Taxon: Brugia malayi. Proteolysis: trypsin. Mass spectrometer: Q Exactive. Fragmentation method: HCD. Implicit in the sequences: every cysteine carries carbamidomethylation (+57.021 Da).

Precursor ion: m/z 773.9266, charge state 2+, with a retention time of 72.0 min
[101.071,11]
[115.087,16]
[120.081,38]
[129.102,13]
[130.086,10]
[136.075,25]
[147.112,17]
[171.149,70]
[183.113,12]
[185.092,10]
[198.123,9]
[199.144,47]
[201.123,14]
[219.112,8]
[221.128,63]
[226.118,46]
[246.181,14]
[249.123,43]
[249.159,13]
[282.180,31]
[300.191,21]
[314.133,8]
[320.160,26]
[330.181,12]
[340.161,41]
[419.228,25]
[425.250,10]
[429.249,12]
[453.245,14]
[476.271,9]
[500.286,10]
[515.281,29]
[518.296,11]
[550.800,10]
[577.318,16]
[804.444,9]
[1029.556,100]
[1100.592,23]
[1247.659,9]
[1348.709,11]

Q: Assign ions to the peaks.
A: 147.112 = y1, 246.181 = y2, 476.271 = y4, 577.318 = y5, 804.444 = y7, 1029.556 = y9, 515.281 = y9++, 1100.592 = y10, 550.800 = y10++, 1247.659 = y11, 1348.709 = y12, 199.144 = b2, 300.191 = b3, 518.296 = b5, 129.102 = y1-H2O, 130.086 = y1-NH3, 282.180 = b3-H2O, 429.249 = b4-H2O, 500.286 = b5-H2O, 171.149 = a2, 183.113 = VT-H2O internal, 198.123 = PQ-CO internal, 201.123 = VT internal, 219.112 = FA internal, 221.128 = TF-CO internal, 226.118 = PQ internal, 249.123 = TF internal, 320.160 = TFA internal, 340.161 = PQN internal, 419.228 = VTFA internal, 453.245 = PQNI internal, 101.071 = imm(Q), 120.081 = imm(F)

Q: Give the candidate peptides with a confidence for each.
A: VVTFAPQNITTEVK
Probability: 99%

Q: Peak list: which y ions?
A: y1, y2, y4, y5, y7, y9, y10, y11 and y12.